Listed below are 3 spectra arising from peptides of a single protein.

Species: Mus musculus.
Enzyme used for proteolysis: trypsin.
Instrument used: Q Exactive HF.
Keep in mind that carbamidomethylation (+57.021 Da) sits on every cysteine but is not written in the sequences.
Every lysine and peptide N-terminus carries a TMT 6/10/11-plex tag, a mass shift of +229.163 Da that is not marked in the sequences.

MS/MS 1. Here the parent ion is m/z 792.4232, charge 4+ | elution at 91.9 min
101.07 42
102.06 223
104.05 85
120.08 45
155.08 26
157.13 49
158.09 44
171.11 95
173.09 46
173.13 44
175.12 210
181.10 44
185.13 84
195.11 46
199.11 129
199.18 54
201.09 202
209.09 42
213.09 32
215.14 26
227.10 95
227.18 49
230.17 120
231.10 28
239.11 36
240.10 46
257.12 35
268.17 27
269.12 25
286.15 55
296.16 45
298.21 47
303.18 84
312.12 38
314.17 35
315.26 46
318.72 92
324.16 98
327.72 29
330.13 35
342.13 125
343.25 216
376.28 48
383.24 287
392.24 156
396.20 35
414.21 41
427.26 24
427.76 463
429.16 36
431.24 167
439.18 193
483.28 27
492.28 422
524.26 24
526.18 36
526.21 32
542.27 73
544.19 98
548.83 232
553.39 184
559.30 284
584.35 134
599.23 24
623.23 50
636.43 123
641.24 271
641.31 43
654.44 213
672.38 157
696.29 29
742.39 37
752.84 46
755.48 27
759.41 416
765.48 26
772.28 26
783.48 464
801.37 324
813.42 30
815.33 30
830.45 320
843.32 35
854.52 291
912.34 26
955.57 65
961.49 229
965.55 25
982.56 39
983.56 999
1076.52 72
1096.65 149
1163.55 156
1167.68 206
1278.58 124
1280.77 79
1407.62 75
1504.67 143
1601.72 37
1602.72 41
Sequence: LPLTEAELALIATPPEDSDMASLQQQR
Confidence in the match: confident, 99%
Identified fragments: Q immonium = 101.07 | E immonium = 102.06 | M immonium = 104.05 | AT-H2O internal = 155.08 | LA-CO internal = 157.13 | y1-NH3 = 158.09 | TP-CO internal = 171.11 | AT internal = 173.09 | y1 = 175.12 | TP-H2O internal = 181.10 | LA internal = 185.13 | PP internal = 195.11 | TP internal = 199.11 | LI-CO internal = 199.18 | EA internal = 201.09 | PE-H2O internal = 209.09 | TE-H2O internal = 213.09 | LT internal = 215.14 | PE internal = 227.10 | LI internal = 227.18 | tag ion = 230.17 | TE internal = 231.10 | QQ internal = 257.12 | y2-NH3 = 286.15 | TPP internal = 296.16 | LAL internal = 298.21 | y2 = 303.18 | EAE-H2O internal = 312.12 | AEL internal = 314.17 | a1 = 315.26 | PPE internal = 324.16 | EAE internal = 330.13 | PED internal = 342.13 | b1 = 343.25 | y3-NH3 = 414.21 | PEDS internal = 429.16 | y3 = 431.24 | PPED internal = 439.18 | PPEDS internal = 526.21 | y4-NH3 = 542.27 | PEDSD internal = 544.19 | b3 = 553.39 | y4 = 559.30 | b4-H2O = 636.43 | PPEDSD internal = 641.24 | PLTEAE internal = 641.31 | b4 = 654.44 | y5 = 672.38 | y6-NH3 = 742.39 | y13++ = 752.84 | a5 = 755.48 | y6 = 759.41 | b5-H2O = 765.48 | b5 = 783.48 | y14++ = 801.37 | y7-NH3 = 813.42 | y7 = 830.45 | b6 = 854.52 | a7 = 955.57 | y8 = 961.49 | b7-H2O = 965.55 | b7 = 983.56 | y9 = 1076.52 | b8 = 1096.65 | y10 = 1163.55 | b9 = 1167.68 | y11 = 1278.58 | b10 = 1280.77 | y12 = 1407.62 | y13 = 1504.67 | y14 = 1601.72 | y14 M+1 = 1602.72

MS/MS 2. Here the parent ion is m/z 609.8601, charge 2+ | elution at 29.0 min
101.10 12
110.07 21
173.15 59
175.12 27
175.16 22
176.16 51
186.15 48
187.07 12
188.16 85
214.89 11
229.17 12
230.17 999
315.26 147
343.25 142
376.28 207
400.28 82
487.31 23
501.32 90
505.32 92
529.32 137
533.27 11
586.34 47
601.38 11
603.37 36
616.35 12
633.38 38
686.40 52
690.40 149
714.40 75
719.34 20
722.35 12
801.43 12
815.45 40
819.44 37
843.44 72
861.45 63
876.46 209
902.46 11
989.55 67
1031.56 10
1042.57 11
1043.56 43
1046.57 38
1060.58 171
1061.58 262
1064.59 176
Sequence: LGEGQEK
Confidence in the match: confident, 99%
Identified fragments: tag ion = 230.17 | a1 = 315.26 | b1 = 343.25 | y1 = 376.28 | b2 = 400.28 | y2-H2O = 487.31 | a3 = 501.32 | y2 = 505.32 | b3 = 529.32 | b4 = 586.34 | y3-NH3 = 616.35 | y3 = 633.38 | a5 = 686.40 | y4 = 690.40 | b5 = 714.40 | y5-H2O = 801.43 | a6 = 815.45 | y5 = 819.44 | b6 = 843.44 | y6 = 876.46

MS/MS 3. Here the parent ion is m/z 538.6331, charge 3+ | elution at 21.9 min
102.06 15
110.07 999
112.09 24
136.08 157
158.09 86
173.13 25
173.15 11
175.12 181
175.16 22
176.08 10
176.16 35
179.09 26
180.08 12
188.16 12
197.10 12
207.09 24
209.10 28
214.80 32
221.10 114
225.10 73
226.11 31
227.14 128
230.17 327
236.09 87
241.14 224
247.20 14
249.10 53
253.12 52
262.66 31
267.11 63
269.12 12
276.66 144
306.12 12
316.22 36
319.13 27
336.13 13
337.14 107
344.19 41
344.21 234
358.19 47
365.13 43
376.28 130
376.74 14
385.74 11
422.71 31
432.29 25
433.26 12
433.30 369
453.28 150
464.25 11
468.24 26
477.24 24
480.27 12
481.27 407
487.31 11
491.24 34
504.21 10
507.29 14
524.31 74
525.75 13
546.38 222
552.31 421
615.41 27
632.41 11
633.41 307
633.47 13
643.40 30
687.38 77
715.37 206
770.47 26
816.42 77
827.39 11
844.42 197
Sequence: NHAYEHSLGK
Confidence in the match: confident, 99%
Identified fragments: E immonium = 102.06 | H immonium = 110.07 | Y immonium = 136.08 | HS-CO internal = 197.10 | HS-H2O internal = 207.09 | HA internal = 209.10 | HS internal = 225.10 | tag ion = 230.17 | b2++ = 241.14 | EH-H2O internal = 249.10 | EH internal = 267.11 | b3++ = 276.66 | a1 = 316.22 | b1 = 344.21 | b4++ = 358.19 | y1 = 376.28 | y5-H2O++ = 376.74 | y5++ = 385.74 | b5++ = 422.71 | y2 = 433.30 | a2 = 453.28 | b2-NH3 = 464.25 | b2 = 481.27 | b6++ = 491.24 | a3 = 524.31 | b7-H2O++ = 525.75 | y3 = 546.38 | b3 = 552.31 | y4-H2O = 615.41 | y4 = 633.41 | a4 = 687.38 | b4 = 715.37 | y5 = 770.47 | a5 = 816.42 | b5-NH3 = 827.39 | b5 = 844.42

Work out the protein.
Perilipin-3 (Plin3, Q9DBG5).

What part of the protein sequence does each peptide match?
LPLTEAELALIATPPEDSDMASLQQQR (208-234), NHAYEHSLGK (252-261), LGEGQEK (294-300).

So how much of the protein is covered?
That is 44 of 437 residues, so 10%.